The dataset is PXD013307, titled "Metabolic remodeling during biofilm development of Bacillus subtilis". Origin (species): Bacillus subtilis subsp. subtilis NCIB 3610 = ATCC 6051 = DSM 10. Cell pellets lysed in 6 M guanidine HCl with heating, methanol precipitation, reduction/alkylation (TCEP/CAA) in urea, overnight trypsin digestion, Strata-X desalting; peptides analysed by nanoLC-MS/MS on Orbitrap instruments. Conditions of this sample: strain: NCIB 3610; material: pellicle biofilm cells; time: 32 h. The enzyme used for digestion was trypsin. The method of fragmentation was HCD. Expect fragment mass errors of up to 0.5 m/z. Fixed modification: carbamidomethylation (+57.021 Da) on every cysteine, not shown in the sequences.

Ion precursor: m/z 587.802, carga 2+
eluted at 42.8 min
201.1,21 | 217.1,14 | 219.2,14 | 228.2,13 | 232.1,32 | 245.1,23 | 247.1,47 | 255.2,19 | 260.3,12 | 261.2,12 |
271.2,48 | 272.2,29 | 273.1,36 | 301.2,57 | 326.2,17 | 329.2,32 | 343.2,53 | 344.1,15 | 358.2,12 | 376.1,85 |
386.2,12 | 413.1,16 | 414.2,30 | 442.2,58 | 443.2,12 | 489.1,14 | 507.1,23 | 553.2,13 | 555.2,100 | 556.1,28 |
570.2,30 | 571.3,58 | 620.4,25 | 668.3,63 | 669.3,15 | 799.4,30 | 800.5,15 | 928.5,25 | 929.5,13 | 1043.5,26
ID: MDEMILVAPR [secure]
Mods: none | Molecular formula: C50H87N13O15S2 | Explained intensity: 58% | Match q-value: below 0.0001 | Stretches of unproven order: A8-R10
Assignments:
201.1,21 n/a | 217.1,14 n/a | 219.2,14 a2+ | 228.2,13 n/a | 232.1,32 n/a | 245.1,23 n/a | 247.1,47 b2+ | 255.2,19 y2-NH3+ | 260.3,12 n/a | 261.2,12 n/a |
271.2,48 n/a | 272.2,29 n/a | 273.1,36 n/a | 301.2,57 n/a | 326.2,17 y3-NH3+ | 329.2,32 n/a | 343.2,53 y3+ | 344.1,15 n/a | 358.2,12 b3-H2O+ | 376.1,85 b3+ |
386.2,12 n/a | 413.1,16 n/a | 414.2,30 n/a | 442.2,58 y4+ | 443.2,12 y4+ isotope | 489.1,14 b4-H2O+ | 507.1,23 b4+ | 553.2,13 n/a | 555.2,100 y5+ | 556.1,28 y5+ isotope |
570.2,30 n/a | 571.3,58 n/a | 620.4,25 b5+ | 668.3,63 y6+ | 669.3,15 y6+ isotope | 799.4,30 y7+ | 800.5,15 y7+ isotope | 928.5,25 y8+ | 929.5,13 y8+ isotope | 1043.5,26 y9+